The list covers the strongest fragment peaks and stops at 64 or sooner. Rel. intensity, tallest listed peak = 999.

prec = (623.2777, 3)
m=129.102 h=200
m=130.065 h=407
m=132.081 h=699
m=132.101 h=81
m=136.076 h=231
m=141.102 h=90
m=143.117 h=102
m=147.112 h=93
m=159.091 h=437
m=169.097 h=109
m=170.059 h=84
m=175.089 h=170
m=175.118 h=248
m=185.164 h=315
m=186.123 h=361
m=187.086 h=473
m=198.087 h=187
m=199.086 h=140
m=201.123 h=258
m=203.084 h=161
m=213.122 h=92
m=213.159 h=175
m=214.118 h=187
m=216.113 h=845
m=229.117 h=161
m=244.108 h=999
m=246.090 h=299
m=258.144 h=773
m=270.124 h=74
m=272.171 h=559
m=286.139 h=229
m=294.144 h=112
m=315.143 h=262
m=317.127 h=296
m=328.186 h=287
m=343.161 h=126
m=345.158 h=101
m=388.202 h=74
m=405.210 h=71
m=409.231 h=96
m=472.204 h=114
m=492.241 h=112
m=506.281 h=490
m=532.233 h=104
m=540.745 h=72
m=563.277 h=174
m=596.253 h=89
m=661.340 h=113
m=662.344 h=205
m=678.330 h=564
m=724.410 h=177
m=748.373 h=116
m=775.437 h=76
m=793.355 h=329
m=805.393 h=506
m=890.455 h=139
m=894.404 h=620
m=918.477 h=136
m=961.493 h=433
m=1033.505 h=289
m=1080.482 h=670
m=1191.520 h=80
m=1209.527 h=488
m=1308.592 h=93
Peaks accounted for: {"y1+ +R": 175.118, "y2+ +P": 272.171, "y3+ +H": 409.231, "y4+ +P": 506.281, "y5+ +D[Carbamidomethyl]": 678.330, "y6+ +D": 793.355, "y7+ +T": 894.404, "y8+ +W": 1080.482, "y8++": 540.745, "y9+ +E": 1209.527, "y10+ +V": 1308.592, "b2+ +GW": 244.108, "b3+ +A": 315.143, "y8-NH3++": 532.233, "y9-H2O+": 1191.520, "a2+": 216.113, "AM-CO internal": 175.089, "NV-CO internal": 186.123, "VE-CO internal": 201.123, "AM internal": 203.084, "NV internal": 214.118, "VE internal": 229.117, "MN internal": 246.090, "AMN internal": 317.127, "NVE internal": 343.161, "MNV internal": 345.158, "imm(W)": 159.091}
Top hit: GWAMNVEWTDD[Carbamidomethyl]PHPR [0.90]
Modifications: carbamidomethylation on D11
Elemental formula: C82H114N24O25S
Calculated mass: 1866.8108 Da
Precursor mass error: +0.3 ppm
Share of listed intensity explained: 54%
Cleavages seen: 12 of 14
Source protein: Multifunctional fusion protein (rbcS, Q9TK51)
Taxon: Phaeodactylum tricornutum
Neutral mass: 1866.811 Da
Residues the ladder does not order: G1-W2, M4-N5

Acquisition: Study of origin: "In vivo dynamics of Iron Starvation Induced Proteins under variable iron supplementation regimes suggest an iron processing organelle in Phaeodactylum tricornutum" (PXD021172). The sample material stems from Phaeodactylum tricornutum. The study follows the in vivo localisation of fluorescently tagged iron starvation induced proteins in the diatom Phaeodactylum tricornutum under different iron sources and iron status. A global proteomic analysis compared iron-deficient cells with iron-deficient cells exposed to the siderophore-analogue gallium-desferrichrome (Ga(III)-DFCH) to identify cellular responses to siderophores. Experimental condition: material: cells. Proteolysis was carried out with trypsin. Note that the instrument was Q Exactive Plus.